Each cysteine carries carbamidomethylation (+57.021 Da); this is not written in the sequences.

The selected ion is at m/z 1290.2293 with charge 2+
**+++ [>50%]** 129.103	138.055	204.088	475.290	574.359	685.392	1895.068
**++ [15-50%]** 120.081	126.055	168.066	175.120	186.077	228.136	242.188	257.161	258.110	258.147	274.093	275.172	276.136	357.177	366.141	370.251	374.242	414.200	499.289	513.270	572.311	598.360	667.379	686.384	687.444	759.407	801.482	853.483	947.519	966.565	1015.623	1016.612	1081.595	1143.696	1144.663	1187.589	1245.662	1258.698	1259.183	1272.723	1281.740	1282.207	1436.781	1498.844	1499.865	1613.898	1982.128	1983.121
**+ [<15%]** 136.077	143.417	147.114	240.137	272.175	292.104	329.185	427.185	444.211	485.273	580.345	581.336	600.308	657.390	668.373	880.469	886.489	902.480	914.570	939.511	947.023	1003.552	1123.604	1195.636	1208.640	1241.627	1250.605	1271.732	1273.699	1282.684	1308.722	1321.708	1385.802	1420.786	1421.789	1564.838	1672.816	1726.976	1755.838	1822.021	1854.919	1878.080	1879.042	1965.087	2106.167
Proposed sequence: LKQEVSPALN[Deamidated]NLQQTLNIVTVQK
P(correct): 0.95
Other candidates: n/a
Mods: deamidation on N10; Elemental formula: C113H195N31O37; Error: +4.3 ppm; Share of listed intensity explained: 46%; Source protein: Laminin subunit alpha-3 (LAMA3, Q16787); Taxon: Homo sapiens
Fragment matches:
ion	m/z
y4	475.290
y17	1895.068
y5	574.359
y1-18	129.103
b6	685.392
b5	598.360
y2-17	258.147
y3	374.242
y2	275.172
internal QEV	357.177
y7	801.482
b2	242.188
y14	1613.898
b4	499.289
internal QE	258.110
y9	1015.623
b3	370.251
b10	1081.595
y6	687.444
y2-18	257.161
b9	966.565
b6-18	667.379
internal ALN[Deamidated]N	414.200
internal NL	228.136
b8	853.483
b13	1436.781
b12	1308.722
b14	1564.838
y8	914.570
y11	1271.732
internal QEVS	444.211
b11	1195.636
internal KQEV	485.273
internal TLN	329.185
y15	1726.976
b5-17	581.336
b18^2	1003.552
y1	147.114
b5-18	580.345
y18-17	1965.087

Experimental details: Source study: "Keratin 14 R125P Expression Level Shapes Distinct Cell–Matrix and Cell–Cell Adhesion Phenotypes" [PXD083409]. The sample was prepared from Homo sapiens. The sample: material: integrin adhesion complexes from keratinocytes; time: 72 h culture; extract: DTBP-crosslinked integrin adhesion complex isolation, in-gel trypsin digestion. Cleavage enzyme: trypsin. The data come from Q Exactive HF.